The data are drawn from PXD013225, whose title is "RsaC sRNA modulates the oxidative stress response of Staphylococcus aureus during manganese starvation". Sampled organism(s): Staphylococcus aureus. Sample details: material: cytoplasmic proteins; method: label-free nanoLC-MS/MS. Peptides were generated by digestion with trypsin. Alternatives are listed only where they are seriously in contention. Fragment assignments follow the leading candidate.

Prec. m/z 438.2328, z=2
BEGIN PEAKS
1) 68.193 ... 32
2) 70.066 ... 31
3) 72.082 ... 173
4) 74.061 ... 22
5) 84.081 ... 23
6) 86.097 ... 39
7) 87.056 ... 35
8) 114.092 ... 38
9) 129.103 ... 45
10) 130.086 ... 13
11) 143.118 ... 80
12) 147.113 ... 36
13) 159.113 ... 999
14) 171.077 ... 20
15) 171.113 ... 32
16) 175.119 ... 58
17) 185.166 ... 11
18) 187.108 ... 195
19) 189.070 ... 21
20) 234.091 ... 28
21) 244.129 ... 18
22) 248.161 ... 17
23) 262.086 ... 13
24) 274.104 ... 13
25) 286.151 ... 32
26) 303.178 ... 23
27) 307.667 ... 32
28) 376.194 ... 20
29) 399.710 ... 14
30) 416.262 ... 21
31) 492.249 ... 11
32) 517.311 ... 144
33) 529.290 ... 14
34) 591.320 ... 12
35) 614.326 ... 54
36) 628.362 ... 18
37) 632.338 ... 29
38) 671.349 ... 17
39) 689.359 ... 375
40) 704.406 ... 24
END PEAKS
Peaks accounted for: 159.113 (a2); 689.359 (y7); 187.108 (b2); 72.082 (Imm-V); 143.118 (int(VA-CO)); 614.326 (y6-H2O); 129.103 (y1-H2O); 147.113 (y1); 87.056 (Imm-N); 171.113 (int(VA)); 307.667 (y6-H2O++); 632.338 (y6); 84.081 (Imm-K-NH3); 244.129 (b3); 671.349 (y7-H2O); 130.086 (y1-NH3)
Match: SVGSVANNK (fairly high, 90%)
Molecular formula: C35H62N12O14; Calculated mass: 874.4508 Da; Precursor mass error: +0.2 ppm; Explained intensity: 76%; Bond coverage: 3 of 8; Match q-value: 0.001; Measured neutral mass: 874.451 Da; Stretches of unproven order: S1-V2, S4-N8